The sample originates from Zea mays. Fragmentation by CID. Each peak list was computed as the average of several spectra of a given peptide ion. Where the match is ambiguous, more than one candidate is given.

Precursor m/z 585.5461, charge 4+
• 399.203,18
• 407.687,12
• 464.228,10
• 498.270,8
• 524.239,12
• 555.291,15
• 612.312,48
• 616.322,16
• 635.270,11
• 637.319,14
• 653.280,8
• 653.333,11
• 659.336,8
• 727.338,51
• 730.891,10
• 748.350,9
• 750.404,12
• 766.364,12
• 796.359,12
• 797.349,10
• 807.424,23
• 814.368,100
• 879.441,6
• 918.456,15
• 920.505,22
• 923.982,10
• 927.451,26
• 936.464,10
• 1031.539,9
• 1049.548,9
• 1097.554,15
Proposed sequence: ESFEN(+0.98)GTLHLIGLLSDGGVHSR, firm
Share of listed intensity explained: 67%
Stretches of unproven order: E1-F3, N5-L8, H9-I11, G12-L13, H20-R22
Ions assigned:
m/z 814.368: y8
m/z 727.338: y7
m/z 612.312: y6
m/z 927.451: y9
m/z 399.203: y3
m/z 616.322: y18^3
m/z 555.291: y5
m/z 1097.554: y11
m/z 407.687: y8^2
m/z 796.359: y8-H2O
m/z 464.228: y9^2
m/z 923.982: y18^2
m/z 730.891: y14^2
m/z 797.349: y8-NH3
m/z 659.336: y19^3
m/z 498.270: y4